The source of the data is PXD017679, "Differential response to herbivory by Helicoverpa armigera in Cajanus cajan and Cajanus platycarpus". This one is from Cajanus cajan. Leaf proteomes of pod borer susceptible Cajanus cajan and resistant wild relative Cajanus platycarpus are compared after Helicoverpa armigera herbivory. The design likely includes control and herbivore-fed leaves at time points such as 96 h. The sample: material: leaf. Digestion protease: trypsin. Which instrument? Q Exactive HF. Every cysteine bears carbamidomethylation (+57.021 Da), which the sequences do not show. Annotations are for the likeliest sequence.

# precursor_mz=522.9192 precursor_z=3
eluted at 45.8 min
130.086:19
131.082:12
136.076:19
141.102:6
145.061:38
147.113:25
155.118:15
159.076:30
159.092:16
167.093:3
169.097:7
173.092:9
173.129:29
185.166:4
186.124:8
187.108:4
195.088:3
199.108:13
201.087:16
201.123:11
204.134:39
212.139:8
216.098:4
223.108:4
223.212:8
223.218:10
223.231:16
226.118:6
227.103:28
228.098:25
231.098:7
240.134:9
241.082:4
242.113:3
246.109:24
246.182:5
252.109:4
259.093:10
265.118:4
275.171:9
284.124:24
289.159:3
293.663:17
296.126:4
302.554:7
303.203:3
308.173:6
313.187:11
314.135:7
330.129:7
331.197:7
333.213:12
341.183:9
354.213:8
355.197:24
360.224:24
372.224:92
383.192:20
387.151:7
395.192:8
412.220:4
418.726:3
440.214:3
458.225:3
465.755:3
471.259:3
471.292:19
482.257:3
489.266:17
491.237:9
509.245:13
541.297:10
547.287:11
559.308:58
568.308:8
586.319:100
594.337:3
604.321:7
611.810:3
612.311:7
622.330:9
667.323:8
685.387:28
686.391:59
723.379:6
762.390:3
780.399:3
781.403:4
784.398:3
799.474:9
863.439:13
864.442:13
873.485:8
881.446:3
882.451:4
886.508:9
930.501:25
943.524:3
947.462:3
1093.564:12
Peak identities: 559.31 is y5, 145.06 is b2, 930.50 is y8, 147.11 is y1, 355.20 is int. KPE, 136.08 is immonium Y, 130.09 is y1-NH3, 159.09 is immonium W, 1093.56 is y9, 333.21 is y3, 547.29 is y9++, 541.30 is y5-H2O, 667.32 is y11-H2O++, 873.49 is y7, 387.15 is int. GAEE, 330.13 is int. AEE, 314.14 is int. PES, 246.18 is y2, 296.13 is int. PES-H2O, 216.10 is b3, 611.81 is y10++, 465.76 is y8++
First choice: SGAEEYGWKPESVK
Probability: 99%
Theoretical neutral mass: 1565.7362 Da
Error: -0.3 ppm
Intensity explained: 25%
Protein match: Embryo-specific protein ATS3B (KK1_016332, A0A151T477)
Residues: 119-132
Neutral mass: 1565.736 Da